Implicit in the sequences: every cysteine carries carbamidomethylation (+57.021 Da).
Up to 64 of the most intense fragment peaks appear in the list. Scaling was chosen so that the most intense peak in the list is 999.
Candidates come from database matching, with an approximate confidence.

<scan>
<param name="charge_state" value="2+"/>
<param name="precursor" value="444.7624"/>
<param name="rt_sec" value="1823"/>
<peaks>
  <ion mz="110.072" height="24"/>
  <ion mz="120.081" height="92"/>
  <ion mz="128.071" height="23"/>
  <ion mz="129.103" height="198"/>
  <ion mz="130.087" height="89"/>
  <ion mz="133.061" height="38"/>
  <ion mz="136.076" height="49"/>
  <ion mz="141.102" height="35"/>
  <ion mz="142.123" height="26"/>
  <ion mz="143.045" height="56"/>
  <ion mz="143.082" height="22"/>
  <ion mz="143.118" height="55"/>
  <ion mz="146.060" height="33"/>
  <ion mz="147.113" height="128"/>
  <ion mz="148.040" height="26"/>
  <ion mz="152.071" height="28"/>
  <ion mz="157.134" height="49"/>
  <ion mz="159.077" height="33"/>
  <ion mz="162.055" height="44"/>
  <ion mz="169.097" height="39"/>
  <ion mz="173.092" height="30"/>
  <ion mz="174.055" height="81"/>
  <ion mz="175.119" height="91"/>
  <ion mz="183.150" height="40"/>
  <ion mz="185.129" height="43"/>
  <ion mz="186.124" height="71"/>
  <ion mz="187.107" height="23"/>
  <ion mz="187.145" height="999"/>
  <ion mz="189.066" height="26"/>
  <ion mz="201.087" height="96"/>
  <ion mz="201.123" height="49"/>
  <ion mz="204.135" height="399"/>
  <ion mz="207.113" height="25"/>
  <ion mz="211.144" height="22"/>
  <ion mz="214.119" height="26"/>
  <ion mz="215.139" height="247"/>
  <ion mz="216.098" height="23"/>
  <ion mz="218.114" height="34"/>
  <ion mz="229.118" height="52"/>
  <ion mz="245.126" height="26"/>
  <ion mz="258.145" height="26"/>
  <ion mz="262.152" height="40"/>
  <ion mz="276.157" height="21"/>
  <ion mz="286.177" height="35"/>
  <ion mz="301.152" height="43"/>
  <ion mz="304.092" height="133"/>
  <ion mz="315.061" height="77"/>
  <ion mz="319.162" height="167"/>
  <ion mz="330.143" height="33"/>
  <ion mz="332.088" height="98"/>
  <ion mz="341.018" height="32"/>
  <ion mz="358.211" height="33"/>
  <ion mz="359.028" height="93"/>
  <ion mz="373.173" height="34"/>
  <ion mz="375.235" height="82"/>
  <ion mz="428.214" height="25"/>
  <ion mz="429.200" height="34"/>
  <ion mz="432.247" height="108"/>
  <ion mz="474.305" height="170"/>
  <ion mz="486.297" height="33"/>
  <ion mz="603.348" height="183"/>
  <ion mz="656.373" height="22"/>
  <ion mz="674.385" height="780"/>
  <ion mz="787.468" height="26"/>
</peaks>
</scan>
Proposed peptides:
* TLAEVLSR [almost certain]
Chemical formula: C38H69N11O13 | Monoisotopic mass: 887.5076 Da | Precursor error: +2.9 ppm | Matched intensity: 52% | Bond coverage: 7 of 7 | Source protein: Inhibitor of nuclear factor kappa-B kinase subunit epsilon (IKBKE, Q14164) | Location: 501-508 | Species: Homo sapiens | Precursor neutral mass: 887.510 Da | Order not shown by the fragments: none
Marked peaks:
- 187.145: a2
- 674.385: y6
- 215.139: b2
- 603.348: y5
- 474.305: y4
- 201.087: internal-AE
- 175.119: y1
- 375.235: y3
- 229.118: internal-EV
- 157.134: internal-LA-CO
- 201.123: internal-LS
- 185.129: internal-LA
- 262.152: y2
- 286.177: b3
- 358.211: y3-NH3
- 173.092: internal-AE-CO
- 245.126: y2-NH3
- 787.468: y7
- 656.373: y6-H2O

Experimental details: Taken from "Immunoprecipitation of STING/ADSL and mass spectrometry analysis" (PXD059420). The sample originates from Homo sapiens. The proteins were cleaved with trypsin. Peptides were fragmented with HCD and the spectra were recorded on LTQ Orbitrap Elite.